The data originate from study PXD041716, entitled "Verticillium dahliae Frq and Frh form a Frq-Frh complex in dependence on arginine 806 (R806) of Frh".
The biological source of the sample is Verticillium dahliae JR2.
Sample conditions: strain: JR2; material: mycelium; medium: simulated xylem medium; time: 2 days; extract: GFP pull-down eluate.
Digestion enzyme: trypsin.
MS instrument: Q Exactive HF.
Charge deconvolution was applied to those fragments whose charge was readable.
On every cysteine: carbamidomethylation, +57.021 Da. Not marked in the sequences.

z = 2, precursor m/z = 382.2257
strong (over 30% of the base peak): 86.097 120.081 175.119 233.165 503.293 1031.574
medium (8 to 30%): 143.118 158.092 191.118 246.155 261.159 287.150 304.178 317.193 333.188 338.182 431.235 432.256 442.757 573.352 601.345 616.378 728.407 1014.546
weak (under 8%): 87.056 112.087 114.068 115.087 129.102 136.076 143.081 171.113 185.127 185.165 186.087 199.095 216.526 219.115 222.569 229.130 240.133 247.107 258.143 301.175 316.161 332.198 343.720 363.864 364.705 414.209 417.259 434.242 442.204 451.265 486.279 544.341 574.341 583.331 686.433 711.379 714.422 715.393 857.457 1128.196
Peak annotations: 175.12 (y1 +R), 246.16 (y2 +A), 333.19 (y3 +S), 432.26 (y4 +V), 503.29 (y5 +A), 616.38 (y6 +L), 261.16 (b2 +FL), 332.20 (b3 +A), 158.09 (y1-NH3), 229.13 (y2-NH3), 316.16 (y3-NH3), 233.17 (a2), 143.12 (internal AV-CO), 171.11 (internal AV), 185.13 (internal LA), 240.13 (internal AVS-H2O), 258.14 (internal AVS), 86.10 (immonium L/I), 112.09 (immonium R-NH3), 120.08 (immonium F)
Hits:
#1 FLAVSAR (near certain)
Mods: none
Elemental formula: C35H58N10O9
Calculated monoisotopic mass: 762.4388 Da
Explained intensity: 61%
Backbone bonds with an ion: 6 of 6
From protein: Mitochondrial ATP synthase epsilon chain domain-containing protein (BJF96_g425, A0A2J8FML9)
Residues: 15-21
Taxon: Verticillium dahliae
Order taken from the database: none